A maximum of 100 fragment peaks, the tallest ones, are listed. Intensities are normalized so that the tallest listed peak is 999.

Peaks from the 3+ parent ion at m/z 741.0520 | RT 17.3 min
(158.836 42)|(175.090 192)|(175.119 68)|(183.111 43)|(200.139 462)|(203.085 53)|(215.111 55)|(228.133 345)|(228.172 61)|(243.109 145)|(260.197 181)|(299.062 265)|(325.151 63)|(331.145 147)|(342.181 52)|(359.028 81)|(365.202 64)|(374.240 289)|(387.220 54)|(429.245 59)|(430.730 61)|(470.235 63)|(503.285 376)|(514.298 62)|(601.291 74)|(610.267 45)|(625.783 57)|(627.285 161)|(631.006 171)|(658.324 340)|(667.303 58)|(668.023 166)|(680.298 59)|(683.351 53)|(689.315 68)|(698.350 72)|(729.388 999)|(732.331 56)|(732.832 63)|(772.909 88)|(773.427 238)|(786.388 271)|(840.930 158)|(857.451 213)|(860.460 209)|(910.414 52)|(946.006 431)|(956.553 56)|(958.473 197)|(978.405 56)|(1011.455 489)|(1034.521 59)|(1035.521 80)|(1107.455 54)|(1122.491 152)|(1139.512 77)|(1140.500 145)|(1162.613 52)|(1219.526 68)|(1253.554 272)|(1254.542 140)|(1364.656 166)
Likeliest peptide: AMQPIHKDASDAVKPEEARK, probability 90%
Molecular formula: C94H157N29O31S
Calculated monoisotopic mass: 2220.1321 Da
Mass error: +0.9 ppm
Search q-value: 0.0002
Source protein: Apolipophorins (100120378, A0A7M7G5E8)
Protein's organism: Nasonia vitripennis
Order not shown by the fragments: A1-M2, P4-I5, H6-D11, P15-E16, E17-K20
Peak identities:
175.090,a2
203.085,b2
331.145,b3
365.202,y6++
429.245,y7++
503.285,y4
514.298,y9++
631.006,y17+++
729.388,y6
840.930,y15++
946.006,y17++
956.553,y8
1364.656,b13

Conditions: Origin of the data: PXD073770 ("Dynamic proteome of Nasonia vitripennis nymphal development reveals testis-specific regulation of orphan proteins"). Sample from Nasonia vitripennis. Peptides were generated by digestion with trypsin. The instrument used was Q Exactive HF.